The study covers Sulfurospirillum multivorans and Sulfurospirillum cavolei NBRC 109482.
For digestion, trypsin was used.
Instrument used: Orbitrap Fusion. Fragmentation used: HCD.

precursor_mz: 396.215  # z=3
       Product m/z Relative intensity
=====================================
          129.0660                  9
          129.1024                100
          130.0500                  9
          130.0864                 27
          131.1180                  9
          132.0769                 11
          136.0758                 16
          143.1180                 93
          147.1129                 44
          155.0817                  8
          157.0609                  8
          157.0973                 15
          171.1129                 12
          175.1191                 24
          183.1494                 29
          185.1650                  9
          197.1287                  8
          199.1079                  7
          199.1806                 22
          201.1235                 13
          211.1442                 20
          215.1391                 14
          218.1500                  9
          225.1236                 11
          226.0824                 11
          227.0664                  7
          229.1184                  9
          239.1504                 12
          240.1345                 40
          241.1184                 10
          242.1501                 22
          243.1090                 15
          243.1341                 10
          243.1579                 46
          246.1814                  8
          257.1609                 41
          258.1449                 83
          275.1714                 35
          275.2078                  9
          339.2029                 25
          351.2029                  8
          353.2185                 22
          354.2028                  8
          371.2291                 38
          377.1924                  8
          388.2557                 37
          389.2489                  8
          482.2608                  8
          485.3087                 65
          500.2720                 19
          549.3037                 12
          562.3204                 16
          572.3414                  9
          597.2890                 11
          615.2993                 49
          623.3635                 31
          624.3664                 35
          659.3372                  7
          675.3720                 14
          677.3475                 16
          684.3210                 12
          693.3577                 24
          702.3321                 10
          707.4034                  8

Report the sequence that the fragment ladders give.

Converting the precursor at m/z 396.215 (3+) to neutral mass gives 1185.623 Da.

y series, read from the C-terminus, beginning at water plus a proton (19.018):
y1 147.1129: +128.0951 = K
y2 275.1714: +128.0585 = Q
y3 388.2557: +113.0843 = L/I
y4 485.3087: +97.0530 = P
y5 572.3414: +87.0327 = S
Gap between the last y ion and the whole peptide (MH+): 614.29 = a gap, not read here

b series (read from the N-terminus; start 1.007, a proton):
b2 258.1449: +257.1376 = perhaps E + K, or R + T (order unknown)
b3 371.2291: +113.0842 = L/I
b4 500.2720: +129.0429 = E
b5 615.2993: +115.0273 = D
b6 702.3321: +87.0328 = S

These steps get as far as [257.1376 Da]LEDSPLQK, leaving the gaps open. Each L may be isoleucine.

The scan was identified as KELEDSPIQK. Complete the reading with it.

The gap of 257.1376 is KE, calculated 257.138.
Calculated mass 1185.624 Da; observed 1185.623 Da.

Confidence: confident
Annotation: y1-H2O at 129.1024, y1-NH3 at 130.0864, y1 at 147.1129, int. PI-CO at 183.1494, int. PI at 211.1442, int. EL-CO at 215.1391, int. EL-H2O at 225.1236, b2-H2O at 240.1345, b2-NH3 at 241.1184, int. IQ at 242.1501, int. EL at 243.1341, y4++ at 243.1579, y2-H2O at 257.1609, b2 at 258.1449, y2 at 275.1714, int. PIQ at 339.2029, b3-H2O at 353.2185, b3-NH3 at 354.2028, b3 at 371.2291, y3 at 388.2557, b4-H2O at 482.2608, y4 at 485.3087, b4 at 500.2720, y5 at 572.3414, b5-H2O at 597.2890, b5 at 615.2993, b6-H2O at 684.3210, b6 at 702.3321